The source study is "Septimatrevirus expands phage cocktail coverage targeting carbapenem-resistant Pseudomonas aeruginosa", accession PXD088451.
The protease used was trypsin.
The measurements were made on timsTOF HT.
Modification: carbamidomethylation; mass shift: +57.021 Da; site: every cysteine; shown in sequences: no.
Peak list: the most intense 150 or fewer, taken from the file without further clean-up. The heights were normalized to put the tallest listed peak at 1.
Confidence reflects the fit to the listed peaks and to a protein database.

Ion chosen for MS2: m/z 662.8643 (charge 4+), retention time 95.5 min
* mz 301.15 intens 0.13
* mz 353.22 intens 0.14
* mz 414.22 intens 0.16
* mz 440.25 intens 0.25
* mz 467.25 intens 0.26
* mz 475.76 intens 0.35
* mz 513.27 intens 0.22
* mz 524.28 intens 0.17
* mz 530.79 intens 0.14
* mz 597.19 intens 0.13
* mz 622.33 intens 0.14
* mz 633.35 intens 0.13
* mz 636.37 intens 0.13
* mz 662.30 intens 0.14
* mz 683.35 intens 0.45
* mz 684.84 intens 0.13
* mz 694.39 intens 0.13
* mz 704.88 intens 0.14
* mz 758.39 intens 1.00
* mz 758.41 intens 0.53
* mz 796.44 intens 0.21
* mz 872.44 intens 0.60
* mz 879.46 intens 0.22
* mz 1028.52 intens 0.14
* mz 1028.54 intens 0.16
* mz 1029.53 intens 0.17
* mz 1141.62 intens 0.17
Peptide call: QNIQAQLTAGAIAQVIGVNPNQIMR
Posterior probability: 90%
PTMs: none
Mass error: +2.0 ppm
Matched intensity: 47%
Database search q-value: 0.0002
Protein: Internal (Core) protein (A0A6M4B765)
Protein positions: 710-734
Order not fixed by the main ion series: Q1-Q6, T8-V15, G17-V18, P20-R25
Peak annotations:
- 758.39: y6
- 872.44: y7
- 683.35: b6
- 879.46: b8-H2O
- 796.44: b7
- 1029.53: y9 iso1
- 1141.62: y10
- 1028.52: y9
- 301.15: int TAGA